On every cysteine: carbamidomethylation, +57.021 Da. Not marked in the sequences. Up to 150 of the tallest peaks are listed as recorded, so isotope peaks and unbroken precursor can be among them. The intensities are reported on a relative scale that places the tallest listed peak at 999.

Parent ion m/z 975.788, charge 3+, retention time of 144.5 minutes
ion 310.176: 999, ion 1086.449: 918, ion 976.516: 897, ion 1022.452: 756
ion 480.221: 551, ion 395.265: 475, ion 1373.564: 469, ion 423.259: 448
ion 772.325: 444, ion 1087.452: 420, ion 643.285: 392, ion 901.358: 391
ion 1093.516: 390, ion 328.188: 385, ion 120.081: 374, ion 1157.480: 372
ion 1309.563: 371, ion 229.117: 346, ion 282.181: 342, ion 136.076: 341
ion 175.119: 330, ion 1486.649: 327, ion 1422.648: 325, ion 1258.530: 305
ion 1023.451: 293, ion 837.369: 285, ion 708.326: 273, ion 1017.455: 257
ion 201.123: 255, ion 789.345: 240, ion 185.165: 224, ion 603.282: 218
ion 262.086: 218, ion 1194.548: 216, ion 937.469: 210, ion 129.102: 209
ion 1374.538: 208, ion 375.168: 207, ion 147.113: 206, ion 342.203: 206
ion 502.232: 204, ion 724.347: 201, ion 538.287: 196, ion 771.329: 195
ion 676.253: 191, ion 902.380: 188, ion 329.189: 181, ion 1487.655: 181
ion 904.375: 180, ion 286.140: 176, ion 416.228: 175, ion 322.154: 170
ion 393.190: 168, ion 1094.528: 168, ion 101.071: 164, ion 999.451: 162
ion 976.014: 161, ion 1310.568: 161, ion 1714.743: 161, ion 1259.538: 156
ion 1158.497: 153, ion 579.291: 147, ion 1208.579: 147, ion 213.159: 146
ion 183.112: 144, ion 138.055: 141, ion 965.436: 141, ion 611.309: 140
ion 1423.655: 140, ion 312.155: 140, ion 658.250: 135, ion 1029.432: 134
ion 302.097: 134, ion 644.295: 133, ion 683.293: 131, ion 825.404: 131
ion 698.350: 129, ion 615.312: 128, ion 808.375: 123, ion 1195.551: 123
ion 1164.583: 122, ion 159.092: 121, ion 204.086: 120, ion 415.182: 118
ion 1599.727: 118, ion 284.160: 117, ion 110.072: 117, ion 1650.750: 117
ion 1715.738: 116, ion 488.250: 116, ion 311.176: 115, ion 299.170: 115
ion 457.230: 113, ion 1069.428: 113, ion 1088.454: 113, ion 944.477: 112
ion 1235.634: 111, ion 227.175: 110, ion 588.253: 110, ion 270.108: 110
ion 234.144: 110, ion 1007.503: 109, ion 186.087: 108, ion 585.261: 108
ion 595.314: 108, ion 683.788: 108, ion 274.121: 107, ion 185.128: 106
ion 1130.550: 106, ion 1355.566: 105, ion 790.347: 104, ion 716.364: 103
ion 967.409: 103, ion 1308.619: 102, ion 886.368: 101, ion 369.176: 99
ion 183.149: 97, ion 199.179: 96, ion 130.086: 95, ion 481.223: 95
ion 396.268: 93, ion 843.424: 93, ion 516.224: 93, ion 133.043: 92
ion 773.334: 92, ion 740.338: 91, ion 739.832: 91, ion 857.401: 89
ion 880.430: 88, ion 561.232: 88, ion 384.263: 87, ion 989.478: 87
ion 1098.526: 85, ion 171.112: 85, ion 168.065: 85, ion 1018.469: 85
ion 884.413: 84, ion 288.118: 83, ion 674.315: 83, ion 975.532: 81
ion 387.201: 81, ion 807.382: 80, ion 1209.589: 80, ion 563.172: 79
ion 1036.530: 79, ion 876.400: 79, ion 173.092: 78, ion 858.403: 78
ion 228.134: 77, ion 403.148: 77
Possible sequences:
1. (-17.03)-QVVIDGETCLLDILDTAGQEEYSAM(+15.99)R	very high
Calculated mass: 2924.3420 Da | Bonds covered: 22 of 25
Fragment assignments: 310.176 b3 | 1086.449 y9 | 1022.452 y9-CH4SO | 480.221 y4 | 395.265 a4 | 1373.564 y12 | 423.259 b4 | 772.325 y6 | 1087.452 y9 13C | 643.285 y5 | 901.358 y7 | 328.188 internal VID | 1157.480 y10 | 1309.563 y12-CH4SO | 229.117 internal ID | 282.181 a3 | 136.076 Y immonium | 175.119 y1 | 1486.649 y13 | 1422.648 y13-CH4SO | 1258.530 y11 | 1023.451 y9-CH4SO 13C | 837.369 y7-CH4SO | 708.326 y6-CH4SO | 201.123 internal ID-CO | 185.165 internal VI-CO | 262.086 internal TC | 1194.548 y21++ | 375.168 internal TCL | 342.203 internal LLD | 502.232 internal CLLD | 724.347 b7 | 538.287 b5 | 329.189 internal VID 13C | 1487.655 y13 13C | 286.140 internal IDG | 322.154 y2 | 393.190 y3 | 101.071 Q immonium | 1310.568 y12-CH4SO 13C | 1714.743 y15 | 1259.538 y11 13C | 579.291 y5-CH4SO | 213.159 internal VI | 183.112 a2 | 965.436 y8-CH4SO | 1423.655 y13-CH4SO 13C | 1029.432 y8 | 302.097 internal DGE | 825.404 b8 | 808.375 b8-NH3 | 415.182 internal IDGE | 1599.727 y14 | 1650.750 y15-CH4SO | 1715.738 y15 13C | 488.250 internal TCLL | 311.176 b3 13C | 457.230 internal DILD | 1069.428 y9-NH3 | 1088.454 y9 13C2 | 227.175 internal LL | 270.108 internal GET-H2O | 186.087 internal GQ | 595.314 b6 | 274.121 internal CL | 1355.566 y12-H2O | 967.409 b9-H2O | 1308.619 b12-H2O | 199.179 internal LL-CO | 481.223 y4 13C | 396.268 a4 13C | 133.043 C(cam) immonium | 773.334 y6 13C | 1098.526 b10 | 288.118 internal GET | 807.382 b8-H2O | 173.092 internal TA | 403.148 internal DGET

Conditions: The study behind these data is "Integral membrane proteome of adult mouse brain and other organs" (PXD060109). Sample origin: Mus musculus. Protease for the digest: trypsin.